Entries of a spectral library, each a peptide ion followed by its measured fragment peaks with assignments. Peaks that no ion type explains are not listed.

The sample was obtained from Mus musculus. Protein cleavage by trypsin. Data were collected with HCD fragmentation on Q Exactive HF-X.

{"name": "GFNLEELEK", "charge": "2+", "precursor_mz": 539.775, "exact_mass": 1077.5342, "ms2": [[84.045,92,"imm(E-18)"],[84.081,185,"imm(K-17)"],[86.097,378,"imm(L/I)"],[87.056,130,"imm(N)"],[120.081,1000,"imm(F)"],[129.102,369,"y(1)-18"],[130.086,113,"y(1)-17"],[147.113,176,"y(1)"],[177.102,868,"a(2)"],[205.097,171,"b(2)"],[258.145,68,"y(2)-18"],[319.137,81,"b(3)"],[389.236,86,"y(3)"],[518.277,84,"y(4)"],[647.322,186,"y(5)"],[760.399,126,"y(6)"],[874.448,168,"y(7)"]]}
Confidence: 0.99